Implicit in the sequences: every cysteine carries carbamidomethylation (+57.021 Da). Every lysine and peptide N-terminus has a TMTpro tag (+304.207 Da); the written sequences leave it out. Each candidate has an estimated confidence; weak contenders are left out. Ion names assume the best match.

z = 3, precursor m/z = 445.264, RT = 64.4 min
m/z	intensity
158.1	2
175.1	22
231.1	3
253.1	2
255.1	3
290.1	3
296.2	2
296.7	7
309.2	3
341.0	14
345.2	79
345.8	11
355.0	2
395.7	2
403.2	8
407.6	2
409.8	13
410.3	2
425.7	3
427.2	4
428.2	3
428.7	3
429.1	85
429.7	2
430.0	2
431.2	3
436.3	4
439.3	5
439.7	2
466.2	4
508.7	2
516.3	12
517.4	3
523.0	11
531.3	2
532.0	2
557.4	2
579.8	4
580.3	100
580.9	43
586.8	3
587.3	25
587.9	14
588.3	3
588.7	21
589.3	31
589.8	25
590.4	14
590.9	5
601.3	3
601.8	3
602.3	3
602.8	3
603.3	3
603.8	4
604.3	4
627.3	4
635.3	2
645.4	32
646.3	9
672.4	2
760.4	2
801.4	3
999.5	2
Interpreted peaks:
158.1 → y1-NH3+
175.1 → y1+
290.1 → y2+
345.2 → b3++
403.2 → y3+
409.8 → b4++
466.2 → b5++
516.3 → y4+
517.4 → y4+ isotope
523.0 → b6++
580.3 → b7++
645.4 → y5+
646.3 → y5+ isotope
672.4 → b3-NH3+
760.4 → y6+
Likeliest peptide: RLDELIDR
Reliability: almost certain
Elemental formula: C51[13C]7H101N15[15N]2O18
Monoisotopic mass: 1332.7686 Da
Explained intensity: 43%
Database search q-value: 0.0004

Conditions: Species sampled: Streptomyces formicae. Conditions of this sample: material: whole-cell biomass; medium: SFM agar; time: 5 days growth. Enzyme used for proteolysis: trypsin. Instrument: Orbitrap Eclipse; fragmentation: CID. Fragment masses are of low resolution, good to about 0.5 m/z.